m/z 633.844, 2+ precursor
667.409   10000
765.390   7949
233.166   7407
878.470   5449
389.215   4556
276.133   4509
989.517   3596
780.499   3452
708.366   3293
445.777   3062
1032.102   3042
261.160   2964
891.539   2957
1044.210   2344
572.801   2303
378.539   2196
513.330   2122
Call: LFQLGPPS(ph)PVK(+4) (very high)
Modified residues: phosphorylation on S8 and a SILAC label on K11; Explained intensity: 78%; Backbone bonds with an ion: 4 of 10; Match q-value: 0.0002; Precursor neutral mass: 1265.673 Da
Labelled peaks: 667.41 y7-H3PO4, 765.39 y7, 233.17 a2, 878.47 y8, 389.22 b3, 276.13 int(FQ), 989.52 y9-NH3, 780.50 y8-H3PO4, 708.37 y6, 261.16 b2, 513.33 y5-H3PO4

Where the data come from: Derived from Homo sapiens. Cleaved with trypsin. What were the spectra measured on? Q Exactive HF-X. Fragment peaks have been charge-reduced to 1+ wherever their charge could be determined.